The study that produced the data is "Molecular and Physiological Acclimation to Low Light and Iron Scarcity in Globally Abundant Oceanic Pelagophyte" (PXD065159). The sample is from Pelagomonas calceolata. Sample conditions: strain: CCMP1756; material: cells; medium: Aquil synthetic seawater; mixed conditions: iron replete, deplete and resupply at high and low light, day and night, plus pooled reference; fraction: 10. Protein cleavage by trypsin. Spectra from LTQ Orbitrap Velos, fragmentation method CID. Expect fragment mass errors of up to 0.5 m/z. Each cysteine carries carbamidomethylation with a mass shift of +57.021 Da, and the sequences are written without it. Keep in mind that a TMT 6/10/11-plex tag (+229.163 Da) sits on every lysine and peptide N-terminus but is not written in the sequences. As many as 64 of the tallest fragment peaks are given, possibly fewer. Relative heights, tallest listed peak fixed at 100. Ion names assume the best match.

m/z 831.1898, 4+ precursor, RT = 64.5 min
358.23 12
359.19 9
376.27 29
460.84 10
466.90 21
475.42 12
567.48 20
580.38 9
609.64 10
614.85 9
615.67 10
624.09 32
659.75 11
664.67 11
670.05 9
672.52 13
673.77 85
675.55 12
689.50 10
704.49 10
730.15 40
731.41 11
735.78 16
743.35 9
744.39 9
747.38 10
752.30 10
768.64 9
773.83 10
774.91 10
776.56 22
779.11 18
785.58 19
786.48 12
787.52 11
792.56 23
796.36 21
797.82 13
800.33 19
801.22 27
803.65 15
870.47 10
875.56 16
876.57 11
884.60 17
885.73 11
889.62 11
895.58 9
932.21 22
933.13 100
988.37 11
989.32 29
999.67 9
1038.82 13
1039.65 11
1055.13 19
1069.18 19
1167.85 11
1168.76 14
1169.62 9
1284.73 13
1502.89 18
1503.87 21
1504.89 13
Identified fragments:
460.84	y6²⁺
466.90	b7²⁺
567.48	b9²⁺
624.09	b10²⁺
670.05	y10²⁺
673.77	b11²⁺
704.49	y4
730.15	b12²⁺
743.35	b5-NH3
800.33	b6-NH3
870.47	b15²⁺
989.32	y16²⁺
1038.82	y17²⁺
Possible identities:
1. ARTDSGDNSLVIPLAIMTSDDTDAKTR (fairly confident, 90%)
PTMs: only the fixed ones
Elemental formula: C133[13C]8H239N37[15N]2O50S
Precursor error: +0.4 ppm
Intensity explained: 28%
Source protein: UTP-monosaccharide-1-phosphate uridylyltransferase (PCAL00307_LOCUS7142, A0A7S4E5G9)
Species: Pelagomonas calceolata
Precursor neutral mass: 3320.730 Da